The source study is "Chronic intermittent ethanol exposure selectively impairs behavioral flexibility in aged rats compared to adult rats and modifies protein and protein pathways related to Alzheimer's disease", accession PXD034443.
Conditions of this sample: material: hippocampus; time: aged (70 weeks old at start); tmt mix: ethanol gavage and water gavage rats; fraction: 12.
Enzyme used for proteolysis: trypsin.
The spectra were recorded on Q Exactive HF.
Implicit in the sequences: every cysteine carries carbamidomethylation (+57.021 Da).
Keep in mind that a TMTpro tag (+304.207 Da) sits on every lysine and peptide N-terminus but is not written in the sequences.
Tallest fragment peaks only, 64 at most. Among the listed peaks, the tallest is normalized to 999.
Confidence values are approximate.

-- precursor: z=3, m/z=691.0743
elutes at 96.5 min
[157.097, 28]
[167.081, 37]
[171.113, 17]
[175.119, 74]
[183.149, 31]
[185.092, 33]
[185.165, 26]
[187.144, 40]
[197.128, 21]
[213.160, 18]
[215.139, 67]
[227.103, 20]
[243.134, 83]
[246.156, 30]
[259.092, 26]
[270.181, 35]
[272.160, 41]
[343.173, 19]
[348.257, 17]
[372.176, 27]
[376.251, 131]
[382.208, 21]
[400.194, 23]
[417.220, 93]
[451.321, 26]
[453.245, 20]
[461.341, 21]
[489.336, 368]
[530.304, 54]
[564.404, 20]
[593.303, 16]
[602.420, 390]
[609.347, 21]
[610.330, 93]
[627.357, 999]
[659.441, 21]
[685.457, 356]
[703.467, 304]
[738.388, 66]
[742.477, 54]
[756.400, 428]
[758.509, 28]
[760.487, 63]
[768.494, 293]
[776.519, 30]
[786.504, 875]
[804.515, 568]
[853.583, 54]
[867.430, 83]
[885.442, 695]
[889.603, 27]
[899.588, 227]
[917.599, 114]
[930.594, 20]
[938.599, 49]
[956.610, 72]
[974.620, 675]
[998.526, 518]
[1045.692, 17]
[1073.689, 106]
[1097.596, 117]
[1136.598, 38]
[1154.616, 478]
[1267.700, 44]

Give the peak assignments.
175.119 [y(1) +R], 246.156 [y(2) +A], 417.220 [y(4) +GN], 530.304 [y(5) +L], 627.357 [y(6) +P], 756.400 [y(7) +E], 885.442 [y(8) +E], 998.526 [y(9) +L], 1097.596 [y(10) +V], 1154.616 [y(11) +G], 1267.700 [y(12) +I], 376.251 [b(1) +A], 489.336 [b(2) +I], 602.420 [b(3) +L], 703.467 [b(4) +T], 804.515 [b(5) +T], 917.599 [b(6) +I], 974.620 [b(7) +G], 1073.689 [b(8) +V], 343.173 [y(3)-NH3], 400.194 [y(4)-NH3], 610.330 [y(6)-NH3], 738.388 [y(7)-H2O], 867.430 [y(8)-H2O], 1136.598 [y(11)-H2O], 685.457 [b(4)-H2O], 786.504 [b(5)-H2O], 899.588 [b(6)-H2O], 956.610 [b(7)-H2O], 348.257 [a(1)], 461.341 [a(2)], 776.519 [a(5)], 889.603 [a(6)], 1045.692 [a(8)], 157.097 [internal-GV], 171.113 [internal-IG], 185.165 [internal-VL-CO], 187.144 [internal-LT-CO], 197.128 [internal-LT-H2O], 213.160 [internal-VL], 215.139 [internal-LT], 227.103 [internal-EP], 243.134 [internal-LE], 259.092 [internal-EE], 270.181 [internal-IGV], 272.160 [internal-TIG], 372.176 [internal-LEE], 382.208 [internal-PLGN], 453.245 [internal-PLGNA]

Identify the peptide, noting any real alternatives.
AILTTIGVLEEPLGNAR
Match confidence: 99%
Lower-ranked matches: none

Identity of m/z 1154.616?
The signal at m/z 1154.616 corresponds to y(11), namely the last 11 residues (GVLEEPLGNAR), charge 1+.

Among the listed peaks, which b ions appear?
b1, b2, b3, b4, b5, b6, b7 and b8.

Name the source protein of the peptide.
Protein phosphatase 6, regulatory subunit 2 (Ppp6r2, A0A0G2JV49), residues 327 to 343.